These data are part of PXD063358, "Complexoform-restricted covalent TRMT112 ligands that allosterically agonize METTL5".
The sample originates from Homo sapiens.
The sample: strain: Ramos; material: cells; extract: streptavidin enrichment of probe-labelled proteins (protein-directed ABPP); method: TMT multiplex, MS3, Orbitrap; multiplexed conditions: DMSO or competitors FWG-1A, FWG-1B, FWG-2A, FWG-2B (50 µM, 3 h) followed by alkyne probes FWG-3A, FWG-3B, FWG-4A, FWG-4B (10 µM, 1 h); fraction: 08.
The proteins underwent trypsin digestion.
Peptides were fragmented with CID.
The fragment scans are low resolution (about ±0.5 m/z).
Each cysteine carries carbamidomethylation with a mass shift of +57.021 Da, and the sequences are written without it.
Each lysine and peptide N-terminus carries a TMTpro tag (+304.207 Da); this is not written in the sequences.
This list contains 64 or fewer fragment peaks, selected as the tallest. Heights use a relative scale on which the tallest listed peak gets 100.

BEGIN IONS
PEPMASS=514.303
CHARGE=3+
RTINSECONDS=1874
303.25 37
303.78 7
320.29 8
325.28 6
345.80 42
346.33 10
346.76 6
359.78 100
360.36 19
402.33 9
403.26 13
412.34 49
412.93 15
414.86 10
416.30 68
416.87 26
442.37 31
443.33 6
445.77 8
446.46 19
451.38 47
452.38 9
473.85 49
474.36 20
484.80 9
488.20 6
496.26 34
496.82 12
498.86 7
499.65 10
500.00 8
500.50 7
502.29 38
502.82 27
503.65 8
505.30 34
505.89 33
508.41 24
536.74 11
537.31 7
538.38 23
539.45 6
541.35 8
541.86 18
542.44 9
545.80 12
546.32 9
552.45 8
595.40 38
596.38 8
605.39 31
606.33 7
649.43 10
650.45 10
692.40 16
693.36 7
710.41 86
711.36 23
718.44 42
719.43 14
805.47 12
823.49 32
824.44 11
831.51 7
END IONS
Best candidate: HYILN[Deamidated]GSK, 0.99
Modified residues: deamidation on N5
Calculated mass: 1539.8906 Da
Explained intensity: 60%
Bonds covered: 7 of 7
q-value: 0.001
Precursor neutral mass: 1539.887 Da
Assigned peaks:
ion	m/z
b2++	303.25
b3++	359.78
y5++	412.34
b4++	416.30
b1	442.37
b1 13C	443.33
y1	451.38
y1 13C	452.38
b5++	473.85
b6++	502.29
prec-H2O+++	508.41
y2	538.38
y2 13C	539.45
b7++	545.80
y3	595.40
y3 13C	596.38
b2	605.39
b2 13C	606.33
y4	710.41
y4 13C	711.36
b3	718.44
b3 13C	719.43
y5	823.49
y5 13C	824.44
b4	831.51